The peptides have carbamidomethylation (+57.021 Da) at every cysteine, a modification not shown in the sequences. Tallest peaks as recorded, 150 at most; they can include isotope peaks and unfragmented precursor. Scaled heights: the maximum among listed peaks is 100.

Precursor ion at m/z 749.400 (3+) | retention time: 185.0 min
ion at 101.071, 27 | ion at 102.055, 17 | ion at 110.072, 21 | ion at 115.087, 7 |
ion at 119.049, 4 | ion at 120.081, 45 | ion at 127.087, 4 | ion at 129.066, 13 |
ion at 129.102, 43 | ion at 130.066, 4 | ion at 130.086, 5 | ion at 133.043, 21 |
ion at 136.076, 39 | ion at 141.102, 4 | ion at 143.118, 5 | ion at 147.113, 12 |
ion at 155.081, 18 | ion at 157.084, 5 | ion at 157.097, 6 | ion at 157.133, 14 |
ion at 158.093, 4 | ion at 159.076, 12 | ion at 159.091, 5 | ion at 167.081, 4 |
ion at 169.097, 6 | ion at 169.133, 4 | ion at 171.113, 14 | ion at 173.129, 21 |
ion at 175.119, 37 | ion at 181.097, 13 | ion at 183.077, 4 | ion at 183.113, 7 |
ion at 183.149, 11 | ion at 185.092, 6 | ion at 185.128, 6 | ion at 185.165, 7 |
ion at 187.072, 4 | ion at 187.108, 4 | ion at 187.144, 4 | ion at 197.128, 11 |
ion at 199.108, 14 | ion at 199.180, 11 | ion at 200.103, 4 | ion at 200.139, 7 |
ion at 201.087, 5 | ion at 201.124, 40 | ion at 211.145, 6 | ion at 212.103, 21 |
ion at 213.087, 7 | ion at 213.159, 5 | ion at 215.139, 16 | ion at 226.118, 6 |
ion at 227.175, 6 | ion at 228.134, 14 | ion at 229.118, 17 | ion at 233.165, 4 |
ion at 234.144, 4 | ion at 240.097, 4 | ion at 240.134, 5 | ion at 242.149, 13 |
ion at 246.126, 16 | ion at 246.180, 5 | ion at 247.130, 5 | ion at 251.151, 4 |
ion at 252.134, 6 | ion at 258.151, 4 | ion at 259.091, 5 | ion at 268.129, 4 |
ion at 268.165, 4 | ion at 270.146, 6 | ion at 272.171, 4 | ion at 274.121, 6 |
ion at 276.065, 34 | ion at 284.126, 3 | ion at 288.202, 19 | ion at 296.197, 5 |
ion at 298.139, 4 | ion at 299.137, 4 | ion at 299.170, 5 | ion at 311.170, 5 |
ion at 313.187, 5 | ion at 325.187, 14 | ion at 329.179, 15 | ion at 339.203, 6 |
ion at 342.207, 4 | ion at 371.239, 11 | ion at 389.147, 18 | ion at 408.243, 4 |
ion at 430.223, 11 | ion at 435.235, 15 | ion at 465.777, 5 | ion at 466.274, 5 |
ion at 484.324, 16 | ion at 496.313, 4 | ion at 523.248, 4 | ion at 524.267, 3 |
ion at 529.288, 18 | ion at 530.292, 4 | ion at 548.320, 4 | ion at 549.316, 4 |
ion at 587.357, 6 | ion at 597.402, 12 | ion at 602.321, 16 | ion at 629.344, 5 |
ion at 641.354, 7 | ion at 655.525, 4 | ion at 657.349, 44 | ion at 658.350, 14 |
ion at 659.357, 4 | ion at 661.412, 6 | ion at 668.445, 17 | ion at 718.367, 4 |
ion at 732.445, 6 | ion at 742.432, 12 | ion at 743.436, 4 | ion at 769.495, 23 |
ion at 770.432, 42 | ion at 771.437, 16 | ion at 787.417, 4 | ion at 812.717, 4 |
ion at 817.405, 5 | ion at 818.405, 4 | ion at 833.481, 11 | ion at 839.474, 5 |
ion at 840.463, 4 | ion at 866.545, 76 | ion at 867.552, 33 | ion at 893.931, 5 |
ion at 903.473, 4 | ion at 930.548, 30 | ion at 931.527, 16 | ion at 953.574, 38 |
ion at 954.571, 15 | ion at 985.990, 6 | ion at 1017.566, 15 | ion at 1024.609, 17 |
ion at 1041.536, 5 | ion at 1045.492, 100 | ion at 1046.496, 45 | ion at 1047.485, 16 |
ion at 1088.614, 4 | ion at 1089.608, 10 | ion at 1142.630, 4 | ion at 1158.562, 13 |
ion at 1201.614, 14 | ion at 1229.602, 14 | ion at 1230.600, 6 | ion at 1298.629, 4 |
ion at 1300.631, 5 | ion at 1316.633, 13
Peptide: RICVQLCDLASPTALLIM(ox)R (99%)
Mods: oxidation on M18 | Monoisotopic mass: 2245.1745 Da | Matched intensity: 47% | Protein: Protein virilizer homolog (VIRMA, Q69YN4) | Species: Homo sapiens
Identified fragments: 101.071 (Imm-Q), 127.087 (b2-NH3²⁺), 133.043 (Imm-C(cam)), 158.093 (y1-NH3), 175.119 (y1), 252.134 (PTA-H2O internal), 270.146 (PTA internal), 329.179 (b5²⁺), 371.239 (y3-CH4SO), 389.147 (LCD internal), 408.243 (y7-H2O²⁺), 430.223 (b3), 435.235 (y3), 465.777 (y8²⁺), 484.324 (y4-CH4SO), 496.313 (PTALL internal), 523.248 (b8²⁺), 529.288 (b4), 530.292 (b4 13C), 548.320 (y4), 657.349 (b5), 658.350 (b5 13C), 659.357 (b5 13C2), 661.412 (y5), 668.445 (y6-CH4SO), 732.445 (y6), 769.495 (y7-CH4SO), 770.432 (b6), 771.437 (b6 13C), 833.481 (y7), 866.545 (y8-CH4SO), 867.552 (y8-CH4SO 13C), 930.548 (y8), 953.574 (y9-CH4SO), 954.571 (y9-CH4SO 13C), 1017.566 (y9), 1024.609 (y10-CH4SO), 1045.492 (b8), 1046.496 (b8 13C), 1088.614 (y10), 1158.562 (b9), 1201.614 (a10), 1229.602 (b10), 1230.600 (b10 13C), 1298.629 (b11-H2O), 1316.633 (b11)

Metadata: Material from Homo sapiens was analysed. Sample details: material: peripheral blood mononuclear cells; treatment: inflammatory stimulation; extract: nuclear proteins; method: Q Exactive LC-MS/MS. Digestion was done with trypsin. The fragmentation method was HCD.